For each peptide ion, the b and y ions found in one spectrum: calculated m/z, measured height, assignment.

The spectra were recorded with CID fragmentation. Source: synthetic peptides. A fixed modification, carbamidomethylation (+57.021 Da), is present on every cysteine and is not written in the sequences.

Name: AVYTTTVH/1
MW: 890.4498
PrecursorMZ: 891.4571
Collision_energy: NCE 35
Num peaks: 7
356.19 43 y3+
435.22 43 b4+
457.24 43 y4+
558.29 71 y5+
637.32 86 b6+
721.35 100 y6+
736.39 71 b7+

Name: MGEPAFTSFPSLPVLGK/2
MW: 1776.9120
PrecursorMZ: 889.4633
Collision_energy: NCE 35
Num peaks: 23
317.22 5 y3+
318.11 3 b3+
486.20 6 b5+
513.34 37 y5+
626.42 4 y6+
633.27 25 b6+
713.46 5 y7+
734.32 13 b7+
795.43 6 y15++
810.51 100 y8+
821.35 11 b8+
823.94 1 y16++
957.58 32 y9+
968.42 34 b9+
1044.61 41 y10+
1145.66 48 y11+
1152.50 1 b11+
1265.59 20 b12+
1292.72 18 y12+
1363.76 3 y13+
1460.81 6 y14+
1461.71 9 b14+
1574.79 6 b15+

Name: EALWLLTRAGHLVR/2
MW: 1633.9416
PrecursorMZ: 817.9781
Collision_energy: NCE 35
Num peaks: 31
274.19 4 y2+
314.17 11 b3+
387.27 7 y3+
404.75 4 y7++
455.27 7 y8++
492.29 4 b8++
500.25 11 b4+
524.33 18 y4+
527.81 7 b9++
556.32 4 b10++
568.36 11 y10++
581.35 21 y5+
613.33 11 b5+
624.85 18 b11++
652.39 43 y6+
661.40 25 y11++
681.39 21 b12++
717.94 14 y12++
726.42 11 b6+
730.92 14 b13++
753.46 100 y13++
909.54 4 y8+
983.57 21 b8+
1022.62 4 y9+
1054.60 11 b9+
1111.63 14 b10+
1135.71 4 y10+
1248.68 7 b11+
1361.77 11 b12+
1434.87 4 y12+
1460.84 54 b13+

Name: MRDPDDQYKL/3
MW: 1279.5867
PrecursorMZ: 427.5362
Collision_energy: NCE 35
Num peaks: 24
132.10 15 y1+
202.09 2 b3++
212.13 9 y3++
250.62 4 b4++
260.20 16 y2+
276.16 11 y4++
288.15 10 b2+
308.13 74 b5++
333.68 52 y5++
365.64 65 b6++
391.19 6 y6++
403.18 21 b3+
423.26 9 y3+
439.72 18 y7++
497.23 12 y8++
500.23 5 b4+
511.21 11 b8++
551.32 41 y4+
575.25 100 b9++
615.26 36 b5+
666.35 30 y5+
730.28 11 b6+
858.34 2 b7+
1021.40 15 b8+

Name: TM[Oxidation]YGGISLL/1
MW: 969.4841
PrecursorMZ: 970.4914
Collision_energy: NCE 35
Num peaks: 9
412.15 2 b3+
469.18 4 b4+
502.32 1 y5+
526.20 6 b5+
559.34 6 y6+
639.28 46 b6+
722.41 26 y7+
726.31 29 b7+
839.40 100 b8+

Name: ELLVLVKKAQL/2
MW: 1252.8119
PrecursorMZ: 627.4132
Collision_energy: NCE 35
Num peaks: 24
243.13 36 b2+
260.16 4 y2+
331.20 2 y3+
343.73 2 y6++
356.22 41 b3+
400.27 5 y7++
449.81 31 y8++
455.29 31 b4+
459.29 27 y4+
462.32 1 b8++
497.84 2 b9++
506.35 58 y9++
561.87 39 b10++
562.89 16 y10++
568.37 23 b5+
587.39 51 y5+
667.44 12 b6+
686.46 61 y6+
795.53 2 b7+
799.54 100 y7+
898.61 39 y8+
923.63 10 b8+
994.67 16 b9+
1011.69 11 y9+

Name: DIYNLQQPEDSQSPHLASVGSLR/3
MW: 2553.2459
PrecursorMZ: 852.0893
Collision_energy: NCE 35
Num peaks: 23
392.18 1 b3+
470.27 2 y9++
506.22 4 b4+
518.80 3 y10++
562.31 2 y11++
618.36 2 y6+
619.31 18 b5+
626.34 1 y12++
669.86 4 y13++
689.39 2 y7+
727.37 3 y14++
747.37 8 b6+
791.89 1 y15++
802.48 2 y8+
840.42 100 y16++
875.43 17 b7+
876.89 6 b15++
904.45 34 y17++
968.96 38 b17++
1025.02 13 y19++
1082.04 15 y20++
1163.57 7 y21++
1431.64 2 b12+

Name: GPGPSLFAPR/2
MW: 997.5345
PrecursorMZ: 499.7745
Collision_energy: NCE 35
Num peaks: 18
155.08 2 b2+
175.12 2 y1+
212.10 3 b3+
272.17 9 y2+
309.16 2 b4+
343.21 14 y3+
394.23 18 y7++
396.19 2 b5+
422.74 13 y8++
471.26 10 y9++
490.28 100 y4+
509.27 4 b6+
603.36 9 y5+
656.34 4 b7+
690.39 6 y6+
727.38 5 b8+
787.45 10 y7+
844.47 19 y8+

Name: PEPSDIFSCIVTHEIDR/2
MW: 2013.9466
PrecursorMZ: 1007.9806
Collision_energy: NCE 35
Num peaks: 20
403.23 7 y3+
526.21 21 b5+
532.27 21 y4+
639.30 14 b6+
669.33 36 y5+
745.38 29 y12++
770.38 64 y6+
786.37 14 b7+
802.89 14 y13++
846.41 7 y14++
863.41 7 b15++
869.45 43 y7+
873.40 100 b8+
920.92 7 b16++
982.53 21 y8+
1142.56 21 y9+
1229.59 36 y10+
1245.58 7 b11+
1376.66 36 y11+
1489.75 7 y12+